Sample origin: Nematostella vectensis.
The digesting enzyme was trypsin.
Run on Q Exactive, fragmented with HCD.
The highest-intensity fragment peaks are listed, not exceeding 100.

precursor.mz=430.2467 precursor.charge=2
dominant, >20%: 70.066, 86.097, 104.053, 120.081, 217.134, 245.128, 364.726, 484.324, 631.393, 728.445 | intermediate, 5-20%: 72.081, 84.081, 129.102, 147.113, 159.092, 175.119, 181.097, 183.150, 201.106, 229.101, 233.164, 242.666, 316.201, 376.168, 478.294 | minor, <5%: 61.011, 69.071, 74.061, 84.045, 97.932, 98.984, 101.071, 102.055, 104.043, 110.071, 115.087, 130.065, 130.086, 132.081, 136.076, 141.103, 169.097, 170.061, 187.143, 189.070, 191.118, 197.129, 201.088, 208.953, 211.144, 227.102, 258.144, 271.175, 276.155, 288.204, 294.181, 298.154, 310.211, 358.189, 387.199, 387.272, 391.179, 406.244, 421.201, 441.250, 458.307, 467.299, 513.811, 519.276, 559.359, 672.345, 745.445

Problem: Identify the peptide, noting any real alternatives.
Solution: MPFPVIR
Reliability: 99%

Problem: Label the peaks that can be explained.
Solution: 175.119 -> y1, 288.204 -> y2, 387.272 -> y3, 484.324 -> y4, 242.666 -> y4^2, 631.393 -> y5, 316.201 -> y5^2, 728.445 -> y6, 364.726 -> y6^2, 229.101 -> b2, 376.168 -> b3, 271.175 -> y2-NH3, 467.299 -> y4-NH3, 201.106 -> a2, 197.129 -> internal-PV, 217.134 -> internal-PF-CO, 245.128 -> internal-PF, 310.211 -> internal-PVI, 441.250 -> internal-PFPV, 70.066 -> immonium P, 72.081 -> immonium V, 86.097 -> immonium L/I, 104.053 -> immonium M, 120.081 -> immonium F

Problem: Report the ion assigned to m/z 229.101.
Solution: The peak at m/z 229.101 is assigned to b2, which represents the first 2 residues (MP), charge 1+.

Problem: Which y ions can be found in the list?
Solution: y1, y2, y3, y4, y5 and y6.

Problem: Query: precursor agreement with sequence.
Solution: The expected m/z is 430.2466, making the error +0.3 ppm.